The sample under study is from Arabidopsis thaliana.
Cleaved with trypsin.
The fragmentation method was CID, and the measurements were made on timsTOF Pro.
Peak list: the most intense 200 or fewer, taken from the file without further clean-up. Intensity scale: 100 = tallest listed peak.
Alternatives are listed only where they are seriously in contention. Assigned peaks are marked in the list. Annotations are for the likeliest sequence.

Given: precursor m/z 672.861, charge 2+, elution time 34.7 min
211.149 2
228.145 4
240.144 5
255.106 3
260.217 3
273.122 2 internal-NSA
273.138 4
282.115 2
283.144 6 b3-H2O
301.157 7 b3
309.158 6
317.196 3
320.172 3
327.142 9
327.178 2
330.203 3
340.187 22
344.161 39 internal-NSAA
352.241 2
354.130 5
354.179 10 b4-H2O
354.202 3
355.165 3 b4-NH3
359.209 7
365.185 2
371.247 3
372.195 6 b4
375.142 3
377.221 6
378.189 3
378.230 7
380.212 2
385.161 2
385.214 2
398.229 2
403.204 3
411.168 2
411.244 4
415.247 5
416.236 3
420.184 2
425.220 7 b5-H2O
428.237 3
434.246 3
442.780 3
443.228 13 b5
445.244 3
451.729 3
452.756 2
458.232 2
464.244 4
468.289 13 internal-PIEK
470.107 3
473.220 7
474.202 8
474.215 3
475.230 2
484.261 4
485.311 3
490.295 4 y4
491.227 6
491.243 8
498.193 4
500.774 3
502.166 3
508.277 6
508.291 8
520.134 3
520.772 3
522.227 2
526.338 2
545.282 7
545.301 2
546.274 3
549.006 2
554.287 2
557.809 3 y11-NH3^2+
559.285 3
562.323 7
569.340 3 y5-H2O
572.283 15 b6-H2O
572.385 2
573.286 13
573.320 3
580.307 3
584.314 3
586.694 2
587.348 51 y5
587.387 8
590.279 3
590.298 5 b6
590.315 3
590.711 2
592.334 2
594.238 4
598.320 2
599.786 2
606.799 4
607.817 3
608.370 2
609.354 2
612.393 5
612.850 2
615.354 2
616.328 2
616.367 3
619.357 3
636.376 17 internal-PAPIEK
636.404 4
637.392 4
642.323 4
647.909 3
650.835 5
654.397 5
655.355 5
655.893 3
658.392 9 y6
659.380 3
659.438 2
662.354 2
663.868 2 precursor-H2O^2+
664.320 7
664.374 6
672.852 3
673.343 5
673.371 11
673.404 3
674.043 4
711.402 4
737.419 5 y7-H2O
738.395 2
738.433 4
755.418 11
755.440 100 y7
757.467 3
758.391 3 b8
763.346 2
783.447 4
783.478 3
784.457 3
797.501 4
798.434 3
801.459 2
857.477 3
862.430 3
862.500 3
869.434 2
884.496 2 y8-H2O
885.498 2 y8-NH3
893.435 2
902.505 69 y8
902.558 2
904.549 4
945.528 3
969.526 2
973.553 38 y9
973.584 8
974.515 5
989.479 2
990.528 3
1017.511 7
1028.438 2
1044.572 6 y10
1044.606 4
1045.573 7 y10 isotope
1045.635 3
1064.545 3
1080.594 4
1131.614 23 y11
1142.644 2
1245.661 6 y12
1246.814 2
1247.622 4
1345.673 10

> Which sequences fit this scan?
VNSAAFPAPIEKT 99%

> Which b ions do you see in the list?
b3, b4, b5, b6 and b8.

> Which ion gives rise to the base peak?
m/z 755.440 is y7: the last 7 residues (PAPIEKT), charge 1+.